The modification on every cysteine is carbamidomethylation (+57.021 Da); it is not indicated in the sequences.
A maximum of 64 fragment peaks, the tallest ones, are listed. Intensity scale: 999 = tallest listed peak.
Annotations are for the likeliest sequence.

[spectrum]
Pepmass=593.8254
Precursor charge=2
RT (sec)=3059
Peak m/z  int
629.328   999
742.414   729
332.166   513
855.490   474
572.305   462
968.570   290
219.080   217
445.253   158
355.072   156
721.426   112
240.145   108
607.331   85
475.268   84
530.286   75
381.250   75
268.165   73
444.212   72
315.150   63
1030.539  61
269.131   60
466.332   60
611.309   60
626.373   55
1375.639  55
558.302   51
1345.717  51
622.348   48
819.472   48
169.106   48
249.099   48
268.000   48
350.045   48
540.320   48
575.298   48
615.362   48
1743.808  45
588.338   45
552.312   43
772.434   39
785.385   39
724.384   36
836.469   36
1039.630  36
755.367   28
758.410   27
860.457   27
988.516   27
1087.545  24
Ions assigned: 572.31 = y6, 629.33 = y7 +G, 742.41 = y8 +L, 855.49 = y9 +L, 968.57 = y10 +L, 1039.63 = y11 +A, 219.08 = b2 +M[Oxidation]A, 332.17 = b3 +L, 445.25 = b4 +L, 615.36 = b6 +LG, 611.31 = y7-H2O, 268.17 = b3-CH4SO, 381.25 = b4-CH4SO, 540.32 = b5-H2O
Best candidate: M[Oxidation]ALLLGPPSSGK
P(correct): 0.99
Modified residues: oxidation on M1 | Chemical formula: C52H91N13O16S | Calculated mass: 1185.6427 Da | Error: -5.5 ppm | Explained intensity: 69% | Backbone bonds with an ion: 6 of 11 | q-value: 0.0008 | Neutral mass: 1185.636 Da | Residues the ladder does not order: P7-K12

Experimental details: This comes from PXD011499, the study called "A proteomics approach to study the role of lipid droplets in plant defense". Species sampled: Arabidopsis thaliana. Sample details: material: leaf lipid droplets. The peptides result from digestion with trypsin. Spectra from TripleTOF 5600.